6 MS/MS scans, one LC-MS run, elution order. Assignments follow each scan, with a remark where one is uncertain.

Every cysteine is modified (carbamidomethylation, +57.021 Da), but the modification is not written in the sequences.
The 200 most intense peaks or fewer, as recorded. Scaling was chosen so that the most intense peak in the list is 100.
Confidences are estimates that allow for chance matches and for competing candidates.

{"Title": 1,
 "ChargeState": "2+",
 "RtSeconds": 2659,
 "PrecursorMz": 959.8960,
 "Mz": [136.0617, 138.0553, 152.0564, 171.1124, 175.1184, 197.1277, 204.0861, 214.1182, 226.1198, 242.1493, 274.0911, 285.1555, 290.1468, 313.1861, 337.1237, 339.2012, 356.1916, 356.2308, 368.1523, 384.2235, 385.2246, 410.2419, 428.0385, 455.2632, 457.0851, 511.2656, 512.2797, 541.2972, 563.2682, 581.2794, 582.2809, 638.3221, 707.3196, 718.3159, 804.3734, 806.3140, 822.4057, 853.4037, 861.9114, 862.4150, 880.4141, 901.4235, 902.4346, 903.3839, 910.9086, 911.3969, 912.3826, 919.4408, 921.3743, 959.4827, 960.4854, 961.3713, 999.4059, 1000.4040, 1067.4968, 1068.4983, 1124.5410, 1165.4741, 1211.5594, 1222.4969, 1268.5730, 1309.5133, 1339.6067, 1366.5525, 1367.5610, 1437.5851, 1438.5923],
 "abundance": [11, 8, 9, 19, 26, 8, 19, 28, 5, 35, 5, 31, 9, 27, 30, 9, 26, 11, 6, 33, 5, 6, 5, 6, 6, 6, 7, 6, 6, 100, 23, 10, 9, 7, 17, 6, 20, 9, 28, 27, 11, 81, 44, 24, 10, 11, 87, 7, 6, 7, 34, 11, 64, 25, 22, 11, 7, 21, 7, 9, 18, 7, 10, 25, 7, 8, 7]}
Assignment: VAAAAAGSGPS[Phospho]PPGS[Phospho]PGHDR
Match probability: 99%
Calculated mass: 1917.7772 Da
Peaks accounted for: 171.1124 -> b2, 175.1184 -> y1, 214.1182 -> int. AAA, 242.1493 -> b3, 285.1555 -> int. AAAA, 290.1468 -> y2, 313.1861 -> b4, 356.2308 -> a5, 384.2235 -> b5, 385.2246 -> b5 isotope, 455.2632 -> b6, 512.2797 -> b7, 563.2682 -> y5-18, 581.2794 -> y5, 582.2809 -> y5 isotope, 638.3221 -> b9-18, 707.3196 -> y7-98, 804.3734 -> y8-98, 806.3140 -> b18-18^2+, 822.4057 -> b11-98, 901.4235 -> y9-98, 902.4346 -> y9-98 isotope, 910.9086 -> p-98^2+, 999.4059 -> y9, 1000.4040 -> y9 isotope, 1165.4741 -> y11-98, 1222.4969 -> y12-98, 1366.5525 -> y14-98, 1367.5610 -> y14-98 isotope, 1437.5851 -> y15-98, 1438.5923 -> y15-98 isotope

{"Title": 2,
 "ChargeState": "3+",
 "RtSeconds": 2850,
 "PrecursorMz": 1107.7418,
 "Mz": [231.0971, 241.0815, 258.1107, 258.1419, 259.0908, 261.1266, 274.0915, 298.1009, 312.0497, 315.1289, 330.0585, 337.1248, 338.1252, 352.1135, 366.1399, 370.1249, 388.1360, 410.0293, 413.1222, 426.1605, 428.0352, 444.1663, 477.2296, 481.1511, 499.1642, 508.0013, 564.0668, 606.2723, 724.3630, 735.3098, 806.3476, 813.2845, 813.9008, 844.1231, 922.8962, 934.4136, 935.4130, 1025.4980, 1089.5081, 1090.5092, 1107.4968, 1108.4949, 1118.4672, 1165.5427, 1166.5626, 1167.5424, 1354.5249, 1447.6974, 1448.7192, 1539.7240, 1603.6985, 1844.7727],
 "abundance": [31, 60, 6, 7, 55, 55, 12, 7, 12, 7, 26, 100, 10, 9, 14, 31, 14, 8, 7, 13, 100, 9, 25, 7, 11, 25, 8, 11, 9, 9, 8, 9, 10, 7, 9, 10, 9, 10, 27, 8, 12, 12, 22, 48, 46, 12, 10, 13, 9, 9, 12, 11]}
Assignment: EEEEGQEEEEEEEDEGAKS[Phospho]DQAEEGGSEK
Match probability: 90%
Calculated mass: 3320.2009 Da
Peaks accounted for: 231.0971 -> a2, 241.0815 -> b2-18, 258.1419 -> y2-18, 259.0908 -> b2, 315.1289 -> int. EGQ, 370.1249 -> b3-18, 388.1360 -> b3, 477.2296 -> y5, 499.1642 -> b4-18, 606.2723 -> y6, 735.3098 -> y7, 806.3476 -> y8, 813.2845 -> b7-18, 934.4136 -> y9, 935.4130 -> y9 isotope, 1118.4672 -> y11-98

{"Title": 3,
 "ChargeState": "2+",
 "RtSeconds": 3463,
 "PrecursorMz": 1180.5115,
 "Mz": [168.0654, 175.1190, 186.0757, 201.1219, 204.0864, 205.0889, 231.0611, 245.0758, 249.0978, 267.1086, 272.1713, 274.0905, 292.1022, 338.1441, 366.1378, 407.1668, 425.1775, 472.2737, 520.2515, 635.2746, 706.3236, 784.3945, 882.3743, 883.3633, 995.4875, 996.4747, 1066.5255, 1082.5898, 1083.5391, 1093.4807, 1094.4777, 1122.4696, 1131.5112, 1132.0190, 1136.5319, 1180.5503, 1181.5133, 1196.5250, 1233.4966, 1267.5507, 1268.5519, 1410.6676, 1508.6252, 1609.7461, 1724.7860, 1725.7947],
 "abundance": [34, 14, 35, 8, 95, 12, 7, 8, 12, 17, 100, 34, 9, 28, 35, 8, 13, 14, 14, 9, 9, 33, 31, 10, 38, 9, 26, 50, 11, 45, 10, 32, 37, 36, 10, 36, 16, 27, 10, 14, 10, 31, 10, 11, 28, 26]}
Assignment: EHASIDAQSGAEAPNPSTSAS[Phospho]PR
Match probability: 85%
Next best: EHASIDAQSGAEAPNPSTS[Phospho]ASPR (prob. 5%)
Calculated mass: 2359.0078 Da
Peaks accounted for, taking the likeliest candidate: 175.1190 -> y1, 201.1219 -> int. SI, 249.0978 -> b2-18, 267.1086 -> b2, 272.1713 -> y2, 338.1441 -> b3, 407.1668 -> b4-18, 425.1775 -> b4, 520.2515 -> b5-18, 635.2746 -> b6-18, 706.3236 -> b7-18, 784.3945 -> y8-98, 882.3743 -> y8, 995.4875 -> y10-98, 1066.5255 -> y11-98, 1093.4807 -> y10, 1094.4777 -> y10 isotope, 1131.5112 -> p-98^2+, 1132.0190 -> p-98^2+ isotope, 1196.5250 -> b12, 1267.5507 -> b13, 1268.5519 -> b13 isotope, 1410.6676 -> y15-98, 1508.6252 -> y15, 1609.7461 -> y17-98, 1724.7860 -> y18-98, 1725.7947 -> y18-98 isotope

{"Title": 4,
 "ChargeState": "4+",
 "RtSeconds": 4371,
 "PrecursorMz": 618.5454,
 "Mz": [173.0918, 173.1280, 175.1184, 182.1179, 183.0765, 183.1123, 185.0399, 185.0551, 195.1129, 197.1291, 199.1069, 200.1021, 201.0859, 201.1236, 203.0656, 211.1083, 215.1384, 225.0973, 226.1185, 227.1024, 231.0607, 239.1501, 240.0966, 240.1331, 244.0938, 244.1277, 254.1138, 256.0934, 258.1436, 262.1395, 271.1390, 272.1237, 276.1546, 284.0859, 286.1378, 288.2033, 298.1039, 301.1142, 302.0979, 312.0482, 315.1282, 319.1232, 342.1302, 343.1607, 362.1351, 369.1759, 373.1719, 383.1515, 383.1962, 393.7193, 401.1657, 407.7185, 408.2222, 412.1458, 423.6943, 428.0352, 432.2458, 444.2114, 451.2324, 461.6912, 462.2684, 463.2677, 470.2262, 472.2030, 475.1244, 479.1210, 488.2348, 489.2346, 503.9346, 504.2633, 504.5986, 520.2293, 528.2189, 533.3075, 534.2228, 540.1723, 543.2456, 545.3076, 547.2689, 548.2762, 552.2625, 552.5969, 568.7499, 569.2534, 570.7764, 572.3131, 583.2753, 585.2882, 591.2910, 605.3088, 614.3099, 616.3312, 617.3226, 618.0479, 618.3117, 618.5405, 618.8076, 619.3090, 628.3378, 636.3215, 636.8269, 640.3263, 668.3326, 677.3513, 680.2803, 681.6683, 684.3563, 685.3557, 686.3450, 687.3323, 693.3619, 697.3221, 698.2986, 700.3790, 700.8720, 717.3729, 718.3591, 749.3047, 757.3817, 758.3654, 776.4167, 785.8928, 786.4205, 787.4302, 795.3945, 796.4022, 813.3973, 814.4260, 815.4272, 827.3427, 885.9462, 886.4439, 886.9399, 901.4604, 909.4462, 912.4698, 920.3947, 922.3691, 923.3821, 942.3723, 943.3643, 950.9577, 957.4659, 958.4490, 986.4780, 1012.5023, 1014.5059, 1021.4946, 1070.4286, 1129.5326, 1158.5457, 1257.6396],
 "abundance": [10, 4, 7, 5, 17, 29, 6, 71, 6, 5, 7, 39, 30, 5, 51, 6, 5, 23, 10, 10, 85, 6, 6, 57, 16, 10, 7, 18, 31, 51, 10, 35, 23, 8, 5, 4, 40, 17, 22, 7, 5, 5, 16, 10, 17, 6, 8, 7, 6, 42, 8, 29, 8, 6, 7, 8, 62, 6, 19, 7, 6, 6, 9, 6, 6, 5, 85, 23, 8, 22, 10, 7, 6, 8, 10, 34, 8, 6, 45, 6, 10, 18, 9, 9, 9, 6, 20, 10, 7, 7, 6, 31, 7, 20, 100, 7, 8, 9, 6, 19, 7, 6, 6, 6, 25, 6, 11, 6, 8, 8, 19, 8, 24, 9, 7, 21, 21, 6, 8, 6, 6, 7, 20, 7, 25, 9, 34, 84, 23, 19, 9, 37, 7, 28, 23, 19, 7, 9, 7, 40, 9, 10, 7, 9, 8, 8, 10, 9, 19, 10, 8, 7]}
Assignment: DDAQAAEAEANKKDEAPVADGVEK
Match probability: 99%
Calculated mass: 2470.1460 Da
Peaks accounted for: 203.0656 -> a2, 231.0607 -> b2, 244.0938 -> int. ADG, 254.1138 -> int. AAE-18, 258.1436 -> y2-18, 271.1390 -> int. AQA, 272.1237 -> int. AAE, 276.1546 -> y2, 284.0859 -> b3-18, 286.1378 -> int. VAD, 302.0979 -> b3, 315.1282 -> int. DAQ, 343.1607 -> int. AAEA, 373.1719 -> int. KDE, 401.1657 -> int. AEAE, 407.7185 -> y8^2+, 408.2222 -> y8^2+ isotope, 412.1458 -> b4-18, 432.2458 -> y4, 547.2689 -> y5, 548.2762 -> y5 isotope, 618.5405 -> p^4+, 684.3563 -> y13-18^2+, 693.3619 -> y13^2+, 717.3729 -> y7, 785.8928 -> y15^2+, 814.4260 -> y8, 815.4272 -> y8 isotope, 885.9462 -> y17^2+, 1012.5023 -> y20-18^2+, 1014.5059 -> y10, 1021.4946 -> y20^2+, 1129.5326 -> y11, 1257.6396 -> y12

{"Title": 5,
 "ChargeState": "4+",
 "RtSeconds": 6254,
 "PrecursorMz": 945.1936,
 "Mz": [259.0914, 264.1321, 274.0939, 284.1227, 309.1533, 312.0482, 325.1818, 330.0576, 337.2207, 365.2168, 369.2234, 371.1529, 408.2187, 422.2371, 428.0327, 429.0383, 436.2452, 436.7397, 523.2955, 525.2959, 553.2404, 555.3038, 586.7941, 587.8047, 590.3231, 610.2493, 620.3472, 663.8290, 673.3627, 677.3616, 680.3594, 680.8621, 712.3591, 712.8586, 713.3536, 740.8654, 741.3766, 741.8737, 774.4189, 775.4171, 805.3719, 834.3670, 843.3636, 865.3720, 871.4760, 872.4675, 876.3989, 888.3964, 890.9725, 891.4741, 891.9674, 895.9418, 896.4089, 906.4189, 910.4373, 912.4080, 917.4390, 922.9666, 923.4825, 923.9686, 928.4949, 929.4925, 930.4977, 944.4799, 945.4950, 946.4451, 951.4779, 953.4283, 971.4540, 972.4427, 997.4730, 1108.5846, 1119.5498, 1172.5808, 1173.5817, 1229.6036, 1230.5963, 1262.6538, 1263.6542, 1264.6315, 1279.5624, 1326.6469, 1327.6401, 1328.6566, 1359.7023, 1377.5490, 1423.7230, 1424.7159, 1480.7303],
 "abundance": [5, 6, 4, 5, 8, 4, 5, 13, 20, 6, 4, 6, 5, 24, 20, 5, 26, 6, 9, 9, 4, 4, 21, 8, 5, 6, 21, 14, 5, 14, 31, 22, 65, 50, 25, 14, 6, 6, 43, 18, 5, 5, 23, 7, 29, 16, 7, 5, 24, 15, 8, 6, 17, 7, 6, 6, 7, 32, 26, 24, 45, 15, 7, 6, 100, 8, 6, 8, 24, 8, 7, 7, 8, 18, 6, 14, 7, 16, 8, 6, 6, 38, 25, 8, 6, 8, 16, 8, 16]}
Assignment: EKVVS[Phospho]PPAT[Phospho]PDNPADSPAPGPLGPPGPM[Oxidation]GPPGPPGPPR
Match probability: 80%
Next best: EKVVS[Phospho]PPATPDNPADS[Phospho]PAPGPLGPPGPM[Oxidation]GPPGPPGPPR (prob. 10%)
Peaks accounted for, taking the likeliest candidate: 284.1227 -> int. PAD, 309.1533 -> int. GPPG, 365.2168 -> int. PGPL, 369.2234 -> y3, 371.1529 -> int. PADS, 422.2371 -> int. PGPLG, 436.2452 -> y9^2+, 523.2955 -> y5, 525.2959 -> b5-98, 553.2404 -> int. PPGPM[Oxidation]G, 586.7941 -> y12^2+, 620.3472 -> y6, 663.8290 -> y14^2+, 677.3616 -> y7, 680.3594 -> y15-64^2+, 680.8621 -> y15-64^2+ isotope, 712.3591 -> y15^2+, 712.8586 -> y15^2+ isotope, 713.3536 -> y15^2+ 2nd isotope, 740.8654 -> y16^2+, 774.4189 -> y8, 775.4171 -> y8 isotope, 834.3670 -> b16-98^2+, 871.4760 -> y9, 890.9725 -> y20-64^2+, 891.4741 -> y20-64^2+ isotope, 922.9666 -> y20^2+, 928.4949 -> y10, 929.4925 -> y10 isotope, 930.4977 -> y10 2nd isotope, 971.4540 -> b9-98, 1108.5846 -> y12-64, 1172.5808 -> y12, 1173.5817 -> y12 isotope, 1229.6036 -> y13, 1230.5963 -> y13 isotope, 1262.6538 -> y14-64, 1263.6542 -> y14-64 isotope, 1326.6469 -> y14, 1327.6401 -> y14 isotope, 1359.7023 -> y15-64, 1377.5490 -> b12-18, 1423.7230 -> y15, 1424.7159 -> y15 isotope, 1480.7303 -> y16

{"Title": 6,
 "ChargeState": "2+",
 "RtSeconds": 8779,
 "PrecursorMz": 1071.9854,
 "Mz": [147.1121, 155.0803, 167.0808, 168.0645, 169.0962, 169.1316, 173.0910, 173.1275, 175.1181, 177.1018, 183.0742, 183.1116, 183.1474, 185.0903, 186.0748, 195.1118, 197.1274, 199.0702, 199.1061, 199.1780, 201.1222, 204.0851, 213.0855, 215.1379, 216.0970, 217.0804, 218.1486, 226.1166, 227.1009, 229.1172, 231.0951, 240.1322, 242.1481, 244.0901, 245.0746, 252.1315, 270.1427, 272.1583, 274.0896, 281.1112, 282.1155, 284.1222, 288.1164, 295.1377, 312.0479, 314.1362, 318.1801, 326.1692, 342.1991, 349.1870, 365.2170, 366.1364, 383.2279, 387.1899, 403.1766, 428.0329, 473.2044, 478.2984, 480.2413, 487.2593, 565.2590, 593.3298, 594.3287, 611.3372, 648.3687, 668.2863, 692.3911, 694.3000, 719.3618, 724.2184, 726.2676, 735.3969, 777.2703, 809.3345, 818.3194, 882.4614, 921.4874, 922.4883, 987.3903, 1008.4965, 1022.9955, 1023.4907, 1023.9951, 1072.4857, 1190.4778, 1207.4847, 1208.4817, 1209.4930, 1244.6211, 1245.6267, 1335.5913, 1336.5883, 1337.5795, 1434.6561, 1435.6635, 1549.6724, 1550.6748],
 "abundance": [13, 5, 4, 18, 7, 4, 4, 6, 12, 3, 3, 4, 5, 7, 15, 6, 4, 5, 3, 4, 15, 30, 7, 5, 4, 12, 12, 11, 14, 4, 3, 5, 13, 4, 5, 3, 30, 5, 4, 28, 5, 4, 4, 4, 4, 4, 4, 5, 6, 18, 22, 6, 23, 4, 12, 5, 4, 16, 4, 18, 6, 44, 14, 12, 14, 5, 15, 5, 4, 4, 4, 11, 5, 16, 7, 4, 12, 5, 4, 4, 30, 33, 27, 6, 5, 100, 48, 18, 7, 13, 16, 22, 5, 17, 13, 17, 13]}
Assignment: S[Phospho]SILLDVKPWDDETDMAK
Match probability: 70%
Next best: SS[Phospho]ILLDVKPWDDETDMAK (prob. 25%)
Peaks accounted for, taking the likeliest candidate: 147.1121 -> y1, 201.1222 -> y2-17, 218.1486 -> y2, 270.1427 -> b3-98, 342.1991 -> int. LLD, 349.1870 -> y3, 383.2279 -> b4-98, 565.2590 -> y5, 611.3372 -> b6-98, 668.2863 -> y11^2+, 694.3000 -> y6, 809.3345 -> y7, 1022.9955 -> p-98^2+, 1023.4907 -> p-98^2+ isotope, 1023.9951 -> p-98^2+ 2nd isotope, 1190.4778 -> y10-17, 1207.4847 -> y10, 1208.4817 -> y10 isotope, 1209.4930 -> y10 2nd isotope, 1335.5913 -> y11, 1336.5883 -> y11 isotope, 1434.6561 -> y12, 1435.6635 -> y12 isotope, 1549.6724 -> y13, 1550.6748 -> y13 isotope

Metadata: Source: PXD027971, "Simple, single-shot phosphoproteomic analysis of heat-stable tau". Organisms in this study: Macaca mulatta and Rattus norvegicus. Sample conditions: material: dorsolateral prefrontal cortex; time: 15.5 years of age; age group: young; extract: heat-stable fraction, TiO2 phosphopeptide enrichment. Enzymatic digestion was performed using trypsin. Instrument = Q Exactive.